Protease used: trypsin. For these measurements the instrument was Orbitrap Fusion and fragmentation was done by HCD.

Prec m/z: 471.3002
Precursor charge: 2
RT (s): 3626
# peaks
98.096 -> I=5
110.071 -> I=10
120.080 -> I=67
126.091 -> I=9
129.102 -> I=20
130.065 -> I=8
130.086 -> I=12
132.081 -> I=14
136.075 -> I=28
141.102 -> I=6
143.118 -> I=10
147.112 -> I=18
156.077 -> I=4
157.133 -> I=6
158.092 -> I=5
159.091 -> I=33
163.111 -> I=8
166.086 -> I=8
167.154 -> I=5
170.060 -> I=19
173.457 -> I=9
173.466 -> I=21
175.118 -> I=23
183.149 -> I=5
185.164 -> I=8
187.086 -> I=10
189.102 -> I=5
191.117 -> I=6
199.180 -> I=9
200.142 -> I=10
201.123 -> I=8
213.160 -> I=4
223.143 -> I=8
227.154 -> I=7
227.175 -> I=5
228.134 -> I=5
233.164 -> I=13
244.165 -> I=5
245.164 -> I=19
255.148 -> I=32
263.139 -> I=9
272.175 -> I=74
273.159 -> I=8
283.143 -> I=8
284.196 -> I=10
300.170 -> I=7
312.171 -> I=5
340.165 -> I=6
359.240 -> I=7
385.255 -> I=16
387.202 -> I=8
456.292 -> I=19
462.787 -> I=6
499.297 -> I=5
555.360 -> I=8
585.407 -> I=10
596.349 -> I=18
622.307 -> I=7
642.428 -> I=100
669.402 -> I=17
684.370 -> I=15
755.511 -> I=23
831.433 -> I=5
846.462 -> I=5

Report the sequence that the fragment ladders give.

Precursor m/z 471.3002, charge 2+, neutral mass 940.586 Da.

y ions, from the C-terminus, starting at water plus a proton (19.018):
y1 175.118: +156.100 = R
y3 359.240: +184.122 = tentatively A + L/I, order unknown
y5 585.407: +226.167 = a mass that would fit L/I + L/I
y6 642.428: +57.021 = G
y7 755.511: +113.083 = L/I
Gap from the last y ion to MH+: 186.08 = W

From these steps alone: WLG[gap 226.167][gap 184.122]R. I and L are not distinguished.

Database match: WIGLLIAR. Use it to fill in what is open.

LL accounts for the 226.167 gap (calc. 226.168).
IA accounts for the 184.122 gap (calc. 184.121).
Whole peptide: calculated 940.586 Da, measured 940.586.

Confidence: 99%
Assigned peaks: 158.092: y1-NH3, 159.091: imm. W, 175.118: y1, 272.175: a2, 284.196: internal-IGL, 300.170: b2, 359.240: y3, 462.787: precursor-NH3^2, 585.407: y5, 642.428: y6, 755.511: y7